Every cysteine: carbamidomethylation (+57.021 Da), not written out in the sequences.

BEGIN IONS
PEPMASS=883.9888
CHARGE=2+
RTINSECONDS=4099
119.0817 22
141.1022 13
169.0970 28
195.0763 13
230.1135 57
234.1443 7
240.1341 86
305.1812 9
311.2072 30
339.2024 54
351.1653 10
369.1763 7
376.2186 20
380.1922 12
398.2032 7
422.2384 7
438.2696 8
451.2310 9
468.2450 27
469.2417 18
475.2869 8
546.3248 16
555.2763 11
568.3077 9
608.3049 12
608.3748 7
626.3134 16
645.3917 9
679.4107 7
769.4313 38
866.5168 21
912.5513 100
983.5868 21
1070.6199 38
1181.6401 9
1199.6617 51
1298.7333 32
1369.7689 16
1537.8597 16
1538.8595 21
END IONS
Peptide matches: {"TQPAAVESAPAVVAVAASK": "almost certain"}
PTMs: none
Calculated monoisotopic mass: 1765.9574 Da
Error: +3.2 ppm
Cleavages seen: 13 of 18
Protein: GTPase (A0A0F7SUR3)
Neutral mass: 1765.963 Da
Order taken from the database: T1-Q2, P3-A4, P10-V12, S18-K19
Assigned peaks:
mz,ion
912.5513,y10+
240.1341,int. PAA
230.1135,b2+
339.2024,int. PAAV
1199.6617,y13+
1070.6199,y12+
769.4313,y17++
1298.7333,y14+
169.0970,int. PA
468.2450,int. PAAVE
983.5868,y11+
1538.8595,y17+ M+1
376.2186,y4+
469.2417,b5+
1537.8597,y17+
1369.7689,y15+
546.3248,y6+
141.1022,int. PA-CO
380.1922,b4-H2O+
555.2763,int. PAAVES
568.3077,b6+
645.3917,y7+
451.2310,b5-H2O+
305.1812,y3+
438.2696,int. PAVVA
475.2869,y5+
234.1443,y2+
398.2032,b4+

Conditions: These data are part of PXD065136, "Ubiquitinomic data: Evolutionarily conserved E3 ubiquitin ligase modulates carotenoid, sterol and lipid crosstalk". Sample organism: Phaffia rhodozyma. Proteins were extracted from 12 h cultures in urea buffer, alkylated with iodoacetamide, digested with trypsin and desalted on C18. K-ε-GG peptides were enriched by antibody. Analysis used nanoLC C18 on a Q Exactive HF-X in positive mode, DDA top20 with HCD. Sample conditions: strain: CBS 6938; material: cells; time: 12 h culture; extract: K-ε-GG ubiquitin remnant peptide enrichment. Digestion: trypsin. Instrument and fragmentation method: Q Exactive HF-X, HCD.